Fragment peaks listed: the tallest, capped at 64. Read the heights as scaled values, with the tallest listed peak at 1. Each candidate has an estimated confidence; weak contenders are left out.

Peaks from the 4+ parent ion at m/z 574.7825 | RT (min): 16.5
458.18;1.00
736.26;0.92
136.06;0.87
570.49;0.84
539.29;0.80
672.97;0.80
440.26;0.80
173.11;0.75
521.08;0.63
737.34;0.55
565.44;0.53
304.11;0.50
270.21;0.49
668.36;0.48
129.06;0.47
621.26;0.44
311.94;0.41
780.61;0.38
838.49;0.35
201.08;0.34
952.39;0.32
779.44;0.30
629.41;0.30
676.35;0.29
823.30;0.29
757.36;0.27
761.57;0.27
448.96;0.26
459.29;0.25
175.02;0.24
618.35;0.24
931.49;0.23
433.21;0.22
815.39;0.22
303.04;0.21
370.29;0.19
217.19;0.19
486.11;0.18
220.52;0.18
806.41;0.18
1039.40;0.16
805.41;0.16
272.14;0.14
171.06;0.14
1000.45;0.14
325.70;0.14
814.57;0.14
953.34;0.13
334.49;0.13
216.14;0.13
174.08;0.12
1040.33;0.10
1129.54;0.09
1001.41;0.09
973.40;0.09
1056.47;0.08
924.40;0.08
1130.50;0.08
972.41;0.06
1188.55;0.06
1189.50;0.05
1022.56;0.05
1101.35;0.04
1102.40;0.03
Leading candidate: SLPHWN[Deamidated]SQSSMPSTPDLRVR, firm, 99%
Elemental formula: C98H154N30O32S
Calculated mass: 2295.1066 Da
Precursor mass error: -2.5 ppm
Matched intensity: 37%
Cleavages seen: 8 of 19
From protein: FERM domain-containing protein 4A (Frmd4a, Q8BIE6)
Taxon: Mus musculus
Observed mass: 2295.101 Da
Ions assigned:
a2	173.11
y1	175.02
b2	201.08
a3	270.21
y4++	272.14
y14+++ or y9++	521.08
parent-H2O++++	570.49
b5	621.26
b12-H2O++	668.36
b6	736.26
y14++	780.61
b7-H2O	805.41
b7-NH3	806.41
b7	823.30
y15++	838.49
y16++	931.49
y17++	1000.45
y9-H2O	1022.56
y18-H2O++	1039.40

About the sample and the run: The proteins had been digested by trypsin. MS/MS on Orbitrap Fusion, fragmentation by HCD. Fragment m/z values are accurate only to about 0.5.